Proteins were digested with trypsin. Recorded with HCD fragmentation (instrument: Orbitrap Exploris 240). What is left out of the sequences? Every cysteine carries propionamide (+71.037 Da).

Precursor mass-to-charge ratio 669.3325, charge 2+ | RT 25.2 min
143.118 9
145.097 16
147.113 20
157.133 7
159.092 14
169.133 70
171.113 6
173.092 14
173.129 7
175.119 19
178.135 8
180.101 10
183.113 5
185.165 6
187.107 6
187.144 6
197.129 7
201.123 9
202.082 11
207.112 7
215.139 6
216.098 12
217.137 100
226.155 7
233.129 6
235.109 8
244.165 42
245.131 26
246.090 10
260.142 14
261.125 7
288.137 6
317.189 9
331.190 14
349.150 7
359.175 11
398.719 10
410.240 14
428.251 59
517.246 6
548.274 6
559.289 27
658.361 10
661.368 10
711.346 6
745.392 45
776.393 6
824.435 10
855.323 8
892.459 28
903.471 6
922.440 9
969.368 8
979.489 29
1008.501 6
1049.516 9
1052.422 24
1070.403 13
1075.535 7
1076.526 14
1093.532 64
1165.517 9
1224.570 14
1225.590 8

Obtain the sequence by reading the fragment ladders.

The 2+ precursor at m/z 669.3325 corresponds to a neutral mass of 1336.650 Da.

Stepping through the y ions from the C-terminus, beginning from water plus a proton (19.018):
y1 147.113: +128.095 = K
y2 244.165: +97.052 = P
y4 428.251: +184.086 = a gap that fits P + S (order open)
y5 559.289: +131.038 = M
y6 658.361: +99.072 = V
y7 745.392: +87.031 = S
y8 892.459: +147.067 = F
y9 979.489: +87.030 = S
y10 1093.532: +114.043 = N
y11 1224.570: +131.038 = M
Remainder from the last y ion to MH+: 113.09 = L/I

b ladder, read from the N-terminal end, beginning with a proton (1.007):
b2 245.131: +244.124 = a gap that fits F + P, or L/I + M (order open)
b3 359.175: +114.044 = N

These steps get as far as LMNSFSVM[184.086 Da]PK, leaving the gaps open. Each L may be isoleucine.

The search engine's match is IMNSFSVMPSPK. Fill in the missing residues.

Gap 184.086 -> PS (184.085)
Whole peptide: calculated 1336.652 Da, measured 1336.650.

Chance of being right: 99%
Assignments: 217.137 a2+, 1093.532 y10+, 428.251 y4+, 745.392 y7+, 244.165 y2+, 979.489 y9+, 892.459 y8+, 559.289 y5+, 245.131 b2+, 147.113 y1+, 410.240 y4-H2O+, 1224.570 y11+, 202.082 int(NS), 359.175 b3+, 658.361 y6+, 246.090 int(MN), 235.109 int(SF), 207.112 int(SF-CO), 349.150 int(NSF), 226.155 y2-H2O+, 187.107 int(SV)